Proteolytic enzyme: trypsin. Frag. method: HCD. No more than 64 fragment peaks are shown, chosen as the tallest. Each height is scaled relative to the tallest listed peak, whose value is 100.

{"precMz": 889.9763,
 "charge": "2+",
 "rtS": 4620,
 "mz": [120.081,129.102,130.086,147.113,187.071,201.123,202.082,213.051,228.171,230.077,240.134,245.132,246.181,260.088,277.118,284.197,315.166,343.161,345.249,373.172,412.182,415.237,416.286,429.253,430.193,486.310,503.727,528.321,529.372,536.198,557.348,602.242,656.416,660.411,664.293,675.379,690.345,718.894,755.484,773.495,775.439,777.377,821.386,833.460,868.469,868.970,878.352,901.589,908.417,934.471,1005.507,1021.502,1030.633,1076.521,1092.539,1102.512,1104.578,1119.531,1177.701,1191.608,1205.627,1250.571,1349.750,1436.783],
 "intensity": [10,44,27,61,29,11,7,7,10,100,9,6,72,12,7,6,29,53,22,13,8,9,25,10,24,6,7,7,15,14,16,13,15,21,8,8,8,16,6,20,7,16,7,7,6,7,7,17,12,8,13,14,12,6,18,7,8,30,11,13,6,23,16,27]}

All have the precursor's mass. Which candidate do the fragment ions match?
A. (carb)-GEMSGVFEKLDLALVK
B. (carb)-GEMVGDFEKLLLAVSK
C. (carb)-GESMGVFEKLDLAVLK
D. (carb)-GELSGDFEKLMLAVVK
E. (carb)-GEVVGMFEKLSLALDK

(carb)-GELSGDFEKLMLAVVK, choice D.

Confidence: 99%
Fragment assignments:
- y_1, 147.113
- y_2, 246.181
- y_3, 345.249
- y_4, 416.286
- y_5, 529.372
- y_6, 660.411
- y_7, 773.495
- y_8, 901.589
- y_9, 1030.633
- y_10, 1177.701
- y_12, 1349.750
- y_12++, 675.379
- y_13, 1436.783
- y_13++, 718.894
- y_14++, 775.439
- b_2, 230.077
- b_3, 343.161
- b_4, 430.193
- b_6, 602.242
- b_8, 878.352
- b_9++, 503.727
- b_10, 1119.531
- b_11, 1250.571
- y_1-H2O, 129.102
- y_1-NH3, 130.086
- y_2-H2O, 228.171
- b_4-H2O, 412.182
- b_10-NH3, 1102.512
- a_2, 202.082
- a_3, 315.166
- int LS, 201.123
- int LM, 245.132
- int SGD, 260.088
- int FE, 277.118
- int LAV, 284.197
- int LSGD, 373.172
- int MLAV, 415.237
- int LMLA, 429.253
- int KLML, 486.310
- immonium F, 120.081